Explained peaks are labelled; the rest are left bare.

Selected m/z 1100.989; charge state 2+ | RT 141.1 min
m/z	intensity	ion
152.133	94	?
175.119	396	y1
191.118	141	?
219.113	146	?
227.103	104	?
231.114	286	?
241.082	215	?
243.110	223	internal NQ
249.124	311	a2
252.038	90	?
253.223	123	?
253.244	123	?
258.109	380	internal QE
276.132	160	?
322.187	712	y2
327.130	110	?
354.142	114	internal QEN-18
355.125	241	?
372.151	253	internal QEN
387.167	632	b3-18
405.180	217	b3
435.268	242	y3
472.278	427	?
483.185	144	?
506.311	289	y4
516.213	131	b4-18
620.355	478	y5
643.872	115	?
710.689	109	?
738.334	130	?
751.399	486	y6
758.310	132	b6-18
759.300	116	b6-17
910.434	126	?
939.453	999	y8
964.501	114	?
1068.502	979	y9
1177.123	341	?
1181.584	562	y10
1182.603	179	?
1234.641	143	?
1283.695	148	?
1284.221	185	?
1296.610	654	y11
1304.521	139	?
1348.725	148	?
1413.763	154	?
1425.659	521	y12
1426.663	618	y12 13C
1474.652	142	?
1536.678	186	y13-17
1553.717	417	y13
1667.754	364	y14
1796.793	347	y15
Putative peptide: EFQENQEDIEGMMNAIFR (prob. 98%)
Elemental formula: C93H141N25O33S2 | Calculated mass: 2199.9565 Da | Explained intensity: 70% | Protein: Cohesin subunit SA-3 (Stag3, O70576) | Neutral mass: 2199.963 Da | Residues the ladder does not order: E1-Q3, G11-M12

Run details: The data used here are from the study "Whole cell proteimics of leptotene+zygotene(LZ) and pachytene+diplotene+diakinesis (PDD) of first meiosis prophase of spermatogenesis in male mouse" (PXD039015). Species sampled: Mus musculus. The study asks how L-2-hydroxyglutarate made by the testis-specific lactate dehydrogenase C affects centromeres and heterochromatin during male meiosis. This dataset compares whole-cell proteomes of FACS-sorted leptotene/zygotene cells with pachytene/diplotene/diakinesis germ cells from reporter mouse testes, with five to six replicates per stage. Proteolysis: trypsin. Tandem mass spectra were obtained on Q Exactive Plus by means of HCD fragmentation.